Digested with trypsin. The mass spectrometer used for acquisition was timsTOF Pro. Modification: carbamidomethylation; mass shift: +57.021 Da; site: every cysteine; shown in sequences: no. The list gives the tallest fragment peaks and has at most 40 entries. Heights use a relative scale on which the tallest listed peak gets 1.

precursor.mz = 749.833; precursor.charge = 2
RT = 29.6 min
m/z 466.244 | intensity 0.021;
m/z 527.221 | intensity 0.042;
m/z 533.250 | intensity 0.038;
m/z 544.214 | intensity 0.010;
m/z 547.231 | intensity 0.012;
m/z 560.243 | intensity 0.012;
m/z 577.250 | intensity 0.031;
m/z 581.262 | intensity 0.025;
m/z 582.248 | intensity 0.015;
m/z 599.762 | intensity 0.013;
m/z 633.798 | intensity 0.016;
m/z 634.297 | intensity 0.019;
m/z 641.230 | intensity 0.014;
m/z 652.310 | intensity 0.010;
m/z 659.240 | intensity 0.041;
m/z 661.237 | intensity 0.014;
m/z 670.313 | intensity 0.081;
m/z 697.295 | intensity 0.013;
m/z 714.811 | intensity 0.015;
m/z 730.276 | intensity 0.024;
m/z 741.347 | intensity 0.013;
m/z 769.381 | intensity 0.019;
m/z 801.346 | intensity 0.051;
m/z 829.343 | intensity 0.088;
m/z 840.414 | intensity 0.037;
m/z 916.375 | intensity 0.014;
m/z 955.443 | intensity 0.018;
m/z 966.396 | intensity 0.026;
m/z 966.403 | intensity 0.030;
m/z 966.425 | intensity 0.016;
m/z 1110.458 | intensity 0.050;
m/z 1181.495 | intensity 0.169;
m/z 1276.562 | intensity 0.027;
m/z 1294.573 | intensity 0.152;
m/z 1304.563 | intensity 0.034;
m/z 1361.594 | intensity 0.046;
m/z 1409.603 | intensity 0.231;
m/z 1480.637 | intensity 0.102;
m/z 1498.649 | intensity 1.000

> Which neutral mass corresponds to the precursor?
Mass (neutral) 1497.651 Da, computed as (m/z − 1.00728) × 2.

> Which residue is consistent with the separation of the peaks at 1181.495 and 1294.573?
The spacing comes out at 113.078. That corresponds to leucine or isoleucine (L/I), residue mass 113.084.

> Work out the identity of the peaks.
b(10)²⁺ 527.221
y(6) 533.250
b(5) 544.214
b(12)-H2O²⁺ 582.248
b(6)-H2O 641.230
y(7)-H2O 652.310
b(6) 659.240
y(7) 670.313
b(7) 730.276
y(8) 769.381
a(8) 801.346
b(8) 829.343
y(9) 840.414
y(10) 955.443
b(9) 966.403
b(11) 1110.458
b(12) 1181.495
b(13)-H2O 1276.562
b(13) 1294.573
y(13) 1304.563
y(14) 1361.594
b(14) 1409.603
p 1498.649

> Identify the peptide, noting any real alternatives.
HGGYEDAVHSGALDA, secure